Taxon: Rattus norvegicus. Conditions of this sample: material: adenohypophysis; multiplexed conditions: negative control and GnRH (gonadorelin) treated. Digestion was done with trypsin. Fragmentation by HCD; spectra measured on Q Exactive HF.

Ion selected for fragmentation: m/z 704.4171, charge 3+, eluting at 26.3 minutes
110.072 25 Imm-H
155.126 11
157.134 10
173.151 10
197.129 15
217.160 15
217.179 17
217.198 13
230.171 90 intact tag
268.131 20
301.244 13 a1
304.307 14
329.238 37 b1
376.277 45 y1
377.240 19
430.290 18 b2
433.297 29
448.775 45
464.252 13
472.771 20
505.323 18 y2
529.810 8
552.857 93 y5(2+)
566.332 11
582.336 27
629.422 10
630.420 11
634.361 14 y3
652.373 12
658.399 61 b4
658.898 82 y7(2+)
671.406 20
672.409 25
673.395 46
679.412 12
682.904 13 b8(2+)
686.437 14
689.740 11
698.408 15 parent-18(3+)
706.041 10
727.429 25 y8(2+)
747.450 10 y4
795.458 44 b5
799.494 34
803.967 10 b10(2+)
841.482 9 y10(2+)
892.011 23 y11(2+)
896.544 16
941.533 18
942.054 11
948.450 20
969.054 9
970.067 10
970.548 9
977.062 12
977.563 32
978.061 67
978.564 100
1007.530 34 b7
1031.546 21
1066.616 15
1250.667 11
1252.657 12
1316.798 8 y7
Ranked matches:
#1 [+229.1629]-VTVEHPDK[+229.1629]LEEK[+229.1629] | 0.99
PTMs: a TMT 6/10/11-plex tag on the N-terminus, a TMT 6/10/11-plex tag on K8 and a TMT 6/10/11-plex tag on K12
Theoretical neutral mass: 2110.2243 Da
Precursor error: +2.5 ppm
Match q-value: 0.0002
Taxon: Escherichia coli
Observed mass: 2110.229 Da